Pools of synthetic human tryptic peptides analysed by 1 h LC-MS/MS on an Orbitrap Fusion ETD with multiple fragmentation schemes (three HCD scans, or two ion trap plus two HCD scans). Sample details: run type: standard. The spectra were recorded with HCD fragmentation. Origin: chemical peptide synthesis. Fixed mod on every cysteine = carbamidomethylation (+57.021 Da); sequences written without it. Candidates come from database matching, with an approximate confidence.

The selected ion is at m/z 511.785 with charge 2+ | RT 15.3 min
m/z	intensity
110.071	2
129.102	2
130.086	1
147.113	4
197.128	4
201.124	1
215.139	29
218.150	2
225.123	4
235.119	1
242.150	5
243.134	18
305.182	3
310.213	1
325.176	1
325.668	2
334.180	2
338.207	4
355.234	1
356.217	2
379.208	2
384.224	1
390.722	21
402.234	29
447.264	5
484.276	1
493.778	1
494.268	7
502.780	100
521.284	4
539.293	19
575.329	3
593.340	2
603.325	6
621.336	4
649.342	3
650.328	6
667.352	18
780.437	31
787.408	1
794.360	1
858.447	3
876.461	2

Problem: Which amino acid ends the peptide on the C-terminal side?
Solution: Residue: lysine (K).

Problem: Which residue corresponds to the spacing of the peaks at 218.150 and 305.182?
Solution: The observed gap, 87.032, agrees with the residue mass of serine (S), 87.032.

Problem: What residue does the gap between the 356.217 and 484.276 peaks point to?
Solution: The gap amounts to 128.059; the matching residue is glutamine (Q) at residue mass 128.059.

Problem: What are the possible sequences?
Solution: EIIQHPSAK (confident, 99%)

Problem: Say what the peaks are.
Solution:
110.071	imm H
129.102	y1-H2O
130.086	y1-NH3
147.113	y1
201.124	y2-NH3
215.139	a2
218.150	y2
225.123	b2-H2O
235.119	internal-HP
242.150	internal-IQ
243.134	b2
305.182	y3
325.176	y6-H2O++
325.668	y6-NH3++
334.180	y6++
338.207	b3-H2O
355.234	internal-IIQ
356.217	b3
379.208	internal-IQH
384.224	y4-H2O
390.722	y7++
402.234	y4
447.264	y8++
484.276	b4
502.780	precursor-H2O++
521.284	y5-H2O
539.293	y5
593.340	a5
603.325	b5-H2O
621.336	b5
649.342	y6-H2O
650.328	y6-NH3
667.352	y6
780.437	y7
787.408	b7-H2O
858.447	b8-H2O
876.461	b8

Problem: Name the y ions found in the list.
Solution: y1, y2, y3, y4, y5, y6, y7 and y8.

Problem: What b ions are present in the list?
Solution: b2, b3, b4, b5 and b8.